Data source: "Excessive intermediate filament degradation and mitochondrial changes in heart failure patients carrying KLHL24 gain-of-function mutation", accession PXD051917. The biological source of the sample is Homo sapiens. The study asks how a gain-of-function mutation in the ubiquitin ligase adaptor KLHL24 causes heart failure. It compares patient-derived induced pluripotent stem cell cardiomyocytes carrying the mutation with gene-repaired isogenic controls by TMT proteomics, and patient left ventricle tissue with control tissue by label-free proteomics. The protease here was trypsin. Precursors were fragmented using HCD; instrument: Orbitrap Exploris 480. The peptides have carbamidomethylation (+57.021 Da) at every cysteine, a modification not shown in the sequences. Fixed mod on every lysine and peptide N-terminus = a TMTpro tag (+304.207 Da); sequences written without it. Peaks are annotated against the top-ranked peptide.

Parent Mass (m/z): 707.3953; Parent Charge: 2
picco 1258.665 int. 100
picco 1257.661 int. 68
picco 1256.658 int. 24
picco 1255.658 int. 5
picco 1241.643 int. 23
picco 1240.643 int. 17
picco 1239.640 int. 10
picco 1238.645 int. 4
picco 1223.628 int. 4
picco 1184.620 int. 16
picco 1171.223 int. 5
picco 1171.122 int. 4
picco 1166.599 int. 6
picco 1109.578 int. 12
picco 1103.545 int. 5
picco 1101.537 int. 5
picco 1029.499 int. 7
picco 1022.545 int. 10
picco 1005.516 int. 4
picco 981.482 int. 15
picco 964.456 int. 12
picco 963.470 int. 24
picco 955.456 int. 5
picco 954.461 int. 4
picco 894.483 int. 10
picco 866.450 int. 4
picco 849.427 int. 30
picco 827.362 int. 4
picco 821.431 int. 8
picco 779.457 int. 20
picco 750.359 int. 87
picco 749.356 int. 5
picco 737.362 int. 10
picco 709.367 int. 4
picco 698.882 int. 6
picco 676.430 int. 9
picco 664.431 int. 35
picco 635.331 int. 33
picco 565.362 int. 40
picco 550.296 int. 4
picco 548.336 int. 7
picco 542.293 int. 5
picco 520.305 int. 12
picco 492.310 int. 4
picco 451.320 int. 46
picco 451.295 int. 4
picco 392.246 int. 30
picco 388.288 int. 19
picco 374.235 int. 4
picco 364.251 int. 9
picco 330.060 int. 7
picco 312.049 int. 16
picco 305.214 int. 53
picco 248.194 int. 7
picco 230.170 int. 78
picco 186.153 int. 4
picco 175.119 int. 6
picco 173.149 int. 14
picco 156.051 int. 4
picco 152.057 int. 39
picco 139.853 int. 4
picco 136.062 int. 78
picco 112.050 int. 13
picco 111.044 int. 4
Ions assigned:
750.359	b4
305.214	intact tag
451.320	y1
565.362	y2
664.431	y3
635.331	b3
392.246	b1
849.427	b5
963.470	b6
779.457	y4
520.305	b2
894.483	y5
1022.545	y6
364.251	a1
821.431	a5
548.336	y2-NH3
698.882	precursor-NH3²⁺
492.310	a2
1005.516	y6-NH3
ID: SQDDVNK [very strong, 99%]
PTMs: only the fixed ones | Molecular formula: C47[13C]14H102N12[15N]4O21 | Calculated monoisotopic mass: 1412.7757 Da | Precursor error: +0.3 ppm | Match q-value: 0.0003 | Protein match: Collagen alpha-1(XIV) chain (COL14A1, Q05707) | Residues: 1146-1152 | Residues the ladder does not order: none